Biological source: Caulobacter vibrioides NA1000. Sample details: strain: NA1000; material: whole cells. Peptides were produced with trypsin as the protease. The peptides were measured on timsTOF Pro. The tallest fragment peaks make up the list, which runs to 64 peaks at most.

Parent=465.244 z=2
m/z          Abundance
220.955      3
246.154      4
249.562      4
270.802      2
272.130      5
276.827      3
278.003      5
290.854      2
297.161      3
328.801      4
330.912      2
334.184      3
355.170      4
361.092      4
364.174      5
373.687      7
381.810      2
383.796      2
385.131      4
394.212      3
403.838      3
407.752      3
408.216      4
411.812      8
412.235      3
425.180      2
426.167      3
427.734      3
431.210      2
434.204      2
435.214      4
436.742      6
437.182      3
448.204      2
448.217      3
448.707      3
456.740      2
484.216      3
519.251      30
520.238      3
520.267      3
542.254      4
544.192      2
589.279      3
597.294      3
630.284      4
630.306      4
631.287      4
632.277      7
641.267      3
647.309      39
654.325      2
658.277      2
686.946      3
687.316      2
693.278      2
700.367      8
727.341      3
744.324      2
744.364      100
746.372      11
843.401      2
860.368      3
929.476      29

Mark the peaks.
744.36 is y7, 647.31 is y6, 519.25 is y5, 929.48 is precursor, 364.17 is y7-NH3(2+), 246.15 is y2, 630.28 is y6-NH3, 427.73 is y8-H2O(2+), 597.29 is b6, 727.34 is y7-NH3, 394.21 is b4-NH3, 448.22 is y4

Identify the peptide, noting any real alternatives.
GKPQADSAR
Confidence in the match: 99%

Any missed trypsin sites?
No site was missed.

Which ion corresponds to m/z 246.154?
mz=246.154; ion=y2; description=the last 2 residues (AR), charge 1+